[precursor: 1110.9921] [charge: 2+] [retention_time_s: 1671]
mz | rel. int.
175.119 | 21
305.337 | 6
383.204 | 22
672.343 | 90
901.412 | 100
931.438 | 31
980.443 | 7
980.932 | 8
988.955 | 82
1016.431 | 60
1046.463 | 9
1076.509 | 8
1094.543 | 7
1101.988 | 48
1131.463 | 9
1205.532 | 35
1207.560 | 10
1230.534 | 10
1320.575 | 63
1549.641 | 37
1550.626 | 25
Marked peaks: 175.119 y1 +R; 672.343 y6; 901.412 y9 +GGD; 1016.431 y10 +D; 1131.463 y11 +D; 1230.534 y12 +V; 931.438 y17++; 988.955 y18++ +D; 1046.463 y19++ +D; 1205.532 b10; 1320.575 b11 +D; 1549.641 b14 +GGD; 383.204 y3-NH3; 980.443 y18-NH3++; 1101.988 p-H2O++
Top hit: EDDRNVYVVDDGGDANSPQR
Certainty: 0.90
Formula: C89H137N29O38
Calculated mass: 2219.9679 Da
Mass error: +0.8 ppm
Intensity explained: 91%
Cleavages seen: 9 of 19
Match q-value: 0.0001
Protein: Lipoprotein (MXAN_0283, Q1DFL0)
Location: 48-67
Organism: Myxococcus xanthus
Order not shown by the fragments: R4-V8, G12-D14, A15-Q19

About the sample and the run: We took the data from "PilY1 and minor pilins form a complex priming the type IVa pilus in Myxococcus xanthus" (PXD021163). Material from Myxococcus xanthus DK 1622 was analysed. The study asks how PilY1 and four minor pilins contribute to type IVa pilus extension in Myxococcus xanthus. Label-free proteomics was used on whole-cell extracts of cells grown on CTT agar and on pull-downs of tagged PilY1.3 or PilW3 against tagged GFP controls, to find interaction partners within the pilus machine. Recorded for this sample: strain: DK1622 derivative. Proteins were digested with trypsin. The experiment used Q Exactive as its mass spectrometer.